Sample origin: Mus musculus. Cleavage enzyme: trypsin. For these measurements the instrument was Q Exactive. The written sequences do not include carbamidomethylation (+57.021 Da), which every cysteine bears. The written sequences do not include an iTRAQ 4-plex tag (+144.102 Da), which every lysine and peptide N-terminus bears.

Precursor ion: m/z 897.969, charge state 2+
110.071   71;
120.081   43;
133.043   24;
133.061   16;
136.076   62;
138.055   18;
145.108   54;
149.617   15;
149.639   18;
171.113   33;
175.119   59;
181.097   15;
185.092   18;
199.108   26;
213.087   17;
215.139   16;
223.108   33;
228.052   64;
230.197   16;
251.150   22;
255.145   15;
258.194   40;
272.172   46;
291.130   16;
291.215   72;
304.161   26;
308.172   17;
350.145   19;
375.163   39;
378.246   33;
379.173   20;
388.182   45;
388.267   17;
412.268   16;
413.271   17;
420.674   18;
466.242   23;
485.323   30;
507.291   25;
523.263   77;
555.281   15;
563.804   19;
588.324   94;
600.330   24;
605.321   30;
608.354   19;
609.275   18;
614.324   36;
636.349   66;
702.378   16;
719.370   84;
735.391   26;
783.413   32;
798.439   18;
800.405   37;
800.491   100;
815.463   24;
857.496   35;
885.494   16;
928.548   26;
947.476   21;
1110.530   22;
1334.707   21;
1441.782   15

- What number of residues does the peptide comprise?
  13 residues long.

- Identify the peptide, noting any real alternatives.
  LINIDFTDPDESK
Probability correct: 0.99

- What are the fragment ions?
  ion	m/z
F immonium	120.08
tag ion	145.11
a1	230.20
b1	258.19
y1	291.22
y2	378.25
b3	485.32
y3	507.29
y5	719.37

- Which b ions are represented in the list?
  b1 and b3.

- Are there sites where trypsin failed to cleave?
  No site was missed.

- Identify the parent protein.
  Prolyl endopeptidase (Prep, Q9QUR6), residues 313 to 325.

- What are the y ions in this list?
  y1, y2, y3 and y5.